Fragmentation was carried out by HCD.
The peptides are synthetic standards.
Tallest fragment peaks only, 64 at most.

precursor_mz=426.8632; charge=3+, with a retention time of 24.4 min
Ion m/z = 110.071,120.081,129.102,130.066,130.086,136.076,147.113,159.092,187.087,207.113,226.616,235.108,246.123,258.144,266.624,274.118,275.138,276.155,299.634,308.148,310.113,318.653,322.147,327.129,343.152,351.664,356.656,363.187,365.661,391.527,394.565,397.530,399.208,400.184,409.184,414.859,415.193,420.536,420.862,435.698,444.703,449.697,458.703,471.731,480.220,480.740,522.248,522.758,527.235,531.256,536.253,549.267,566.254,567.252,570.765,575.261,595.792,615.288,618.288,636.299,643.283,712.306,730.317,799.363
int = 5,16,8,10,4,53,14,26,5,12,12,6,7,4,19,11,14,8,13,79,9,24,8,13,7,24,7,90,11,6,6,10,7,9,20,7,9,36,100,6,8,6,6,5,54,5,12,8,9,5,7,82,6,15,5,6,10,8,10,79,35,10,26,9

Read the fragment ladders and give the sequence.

For precursor m/z 426.8632 and charge 3+: neutral mass 1277.568 Da.

Series: y; read from: C-terminus; start: water plus a proton (19.018):
y1 147.113: +128.095 = K
y2 276.155: +129.042 = E
y3 363.187: +87.032 = S
y4 549.267: +186.080 = W
y5 636.299: +87.032 = S
y6 799.363: +163.064 = Y
MH+ exceeds the last y ion by 479.21, corresponding to a stretch that the mass alone does not identify

b series, N-terminal end first, starting from the mass of a proton (1.007):
b 310.113: +309.106 = a stretch that the mass alone does not identify
b 409.184: +99.071 = V
b 480.220: +71.036 = A
b 643.283: +163.063 = Y
b 730.317: +87.034 = S

The steps fix <gap 309.106>VAYSWSEK, where a mass stands for residues that they leave open.

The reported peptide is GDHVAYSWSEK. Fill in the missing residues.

309.106 Da is GDH, whose residues add up to 309.107.
Peptide mass: 1277.568 Da (calculated).

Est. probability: 99%
Labelled peaks: 110.071 (Imm-H); 129.102 (y1-H2O); 130.086 (y1-NH3); 136.076 (Imm-Y); 147.113 (y1); 159.092 (Imm-W); 207.113 (int(AY-CO)); 235.108 (int(AY)); 246.123 (int(SW-CO)); 258.144 (y2-H2O); 266.624 (y4-NH3++); 274.118 (int(SW)); 275.138 (y4++); 276.155 (y2); 310.113 (b3); 318.653 (y5++); 322.147 (b6++); 356.656 (b7-H2O++); 363.187 (y3); 365.661 (b7++); 400.184 (y6++); 409.184 (b4); 420.862 (p-H2O+++); 449.697 (b8-H2O++); 458.703 (b8++); 480.220 (b5); 531.256 (y4-H2O); 549.267 (y4); 615.288 (a6); 618.288 (y5-H2O); 636.299 (y5); 643.283 (b6); 712.306 (b7-H2O); 730.317 (b7); 799.363 (y6)